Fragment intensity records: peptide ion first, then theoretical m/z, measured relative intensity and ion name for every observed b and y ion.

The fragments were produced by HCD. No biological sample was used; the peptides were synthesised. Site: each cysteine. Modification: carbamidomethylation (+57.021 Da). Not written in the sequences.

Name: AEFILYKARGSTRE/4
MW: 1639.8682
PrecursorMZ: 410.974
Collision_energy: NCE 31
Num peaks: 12
201.087 7 b2
348.155 1 b3
388.704 5 y7(2+)
394.219 6 y10(3+)
431.914 5 y11(3+)
452.752 15 y8(2+)
480.937 5 y12(3+)
534.283 47 y9(2+)
549.263 2 y5
590.825 100 y10(2+)
647.367 29 y11(2+)
720.902 2 y12(2+)

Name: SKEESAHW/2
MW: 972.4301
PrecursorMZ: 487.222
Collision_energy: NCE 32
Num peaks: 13
205.097 18 y1
216.134 41 b2
342.156 53 y2
345.177 13 b3
385.177 12 b7(2+)
413.193 6 y3
443.706 25 y7(2+)
474.219 5 b4
500.225 23 y4
629.268 25 y5
632.289 10 b6
758.310 100 y6
769.348 21 b7

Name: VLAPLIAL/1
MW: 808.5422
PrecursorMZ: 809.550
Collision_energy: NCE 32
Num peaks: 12
132.102 1 y1
203.139 6 y2
213.160 29 b2
284.197 27 b3
316.223 20 y3
381.250 28 b4
429.307 3 y4
494.334 70 b5
526.360 100 y5
597.397 13 y6
607.418 33 b6
678.455 8 b7

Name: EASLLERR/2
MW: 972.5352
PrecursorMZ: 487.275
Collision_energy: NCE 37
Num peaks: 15
175.119 100 y1
201.087 31 b2
287.177 6 y4(2+)
288.119 27 b3
331.220 32 y2
343.719 15 y5(2+)
387.235 31 y6(2+)
401.203 8 b4
422.754 63 y7(2+)
460.263 10 y3
573.347 17 y4
686.431 8 y5
773.463 12 y6
799.431 18 b7
844.500 3 y7

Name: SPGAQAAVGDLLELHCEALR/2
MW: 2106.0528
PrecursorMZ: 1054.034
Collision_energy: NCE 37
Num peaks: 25
175.119 31 y1
185.092 20 b2
242.114 62 b3
288.203 8 y2
313.151 41 b4
359.240 26 y3
441.209 26 b5
488.283 10 y4
512.246 28 b6
583.283 23 b7
648.313 32 y5
682.352 9 b8
785.372 40 y6
798.414 4 y14(2+)
854.400 6 b10
898.456 47 y7
967.484 5 b11
1027.499 38 y8
1140.583 30 y9
1253.667 62 y10
1368.694 21 y11
1425.715 100 y12
1524.784 43 y13
1595.821 41 y14
1666.858 28 y15

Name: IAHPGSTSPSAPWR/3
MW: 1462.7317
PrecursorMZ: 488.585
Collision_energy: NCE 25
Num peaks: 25
175.119 2 y1
229.629 11 y3(2+)
265.148 3 y4(2+)
322.187 13 b3
332.674 2 b7(2+)
357.190 100 y6(2+)
361.198 2 y2
376.190 6 b8(2+)
400.706 5 y7(2+)
424.717 2 b9(2+)
458.251 45 y3
468.233 4 b10(2+)
476.262 1 b5
494.746 5 y9(2+)
503.751 2 b11(2+)
529.288 17 y4
563.294 4 b6
571.783 2 y11(2+)
616.320 30 y5
664.341 9 b7
713.373 44 y6
751.373 33 b8
800.405 2 y7
935.458 3 b10
1006.495 2 b11

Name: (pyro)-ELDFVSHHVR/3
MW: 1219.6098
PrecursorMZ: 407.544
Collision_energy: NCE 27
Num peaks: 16
175.119 17 y1
206.127 3 y3(2+)
225.123 24 b2
274.187 9 y2
274.656 29 y4(2+)
318.172 78 y5(2+)
340.150 13 b3
367.706 99 y6(2+)
411.246 39 y3
441.241 58 y7(2+)
487.219 4 b4
498.754 100 y8(2+)
548.305 14 y4
555.296 2 y9(2+)
635.337 43 y5
734.406 10 y6

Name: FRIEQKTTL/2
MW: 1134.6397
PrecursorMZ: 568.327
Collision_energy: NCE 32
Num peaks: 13
132.102 8 y1
233.150 42 y2
304.177 9 b2
334.197 6 y3
401.732 9 b6(2+)
417.261 5 b3
452.256 56 b7(2+)
462.292 6 y4
502.780 34 b8(2+)
546.303 39 b4
674.362 51 b5
802.457 100 b6
903.505 21 b7

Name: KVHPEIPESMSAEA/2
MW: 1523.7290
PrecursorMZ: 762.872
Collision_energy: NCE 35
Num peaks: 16
219.098 16 y2
228.171 7 b2
290.135 9 y3
365.230 76 b3
465.756 7 b8(2+)
509.272 17 b9(2+)
574.792 7 b10(2+)
591.325 28 b5
618.308 14 b11(2+)
704.409 100 b6
821.335 10 y8
930.504 24 b8
1017.536 38 b9
1148.577 21 b10
1235.609 10 b11
1306.646 12 b12

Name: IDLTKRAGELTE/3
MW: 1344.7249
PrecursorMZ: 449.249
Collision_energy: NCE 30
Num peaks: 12
148.060 100 y1
229.118 38 b2
249.108 22 y2
342.202 7 b3
443.250 7 b4
492.777 30 b9(2+)
502.772 2 y9(2+)
549.319 21 b10(2+)
559.314 6 y10(2+)
599.843 7 b11(2+)
616.828 15 y11(2+)
984.547 23 b9

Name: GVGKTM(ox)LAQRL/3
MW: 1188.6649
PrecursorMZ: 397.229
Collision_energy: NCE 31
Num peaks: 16
132.102 21 y1
157.097 23 b2
288.203 23 y2
342.214 5 b4
374.213 8 y6(2+)
416.262 19 y3
424.737 7 y7(2+)
451.742 8 b9(2+)
487.299 42 y4
488.784 12 y8(2+)
517.295 100 y9(2+)
566.829 4 y10(2+)
590.297 6 b6
600.383 35 y5
747.418 16 y6
848.466 34 y7

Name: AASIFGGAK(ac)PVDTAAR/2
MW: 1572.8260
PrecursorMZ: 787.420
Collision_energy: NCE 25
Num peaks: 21
143.081 1 b2
175.119 2 y1
230.114 11 b3
246.156 3 y2
343.198 11 b4
418.241 7 y4
490.266 9 b5
533.268 8 y5
542.791 5 y11(2+)
604.309 2 b7
616.325 29 y12(2+)
672.867 8 y13(2+)
675.346 6 b8
716.383 6 y14(2+)
729.389 100 y7
845.452 20 b9
899.495 33 y8
970.532 14 y9
1027.553 37 y10
1084.575 92 y11
1231.643 64 y12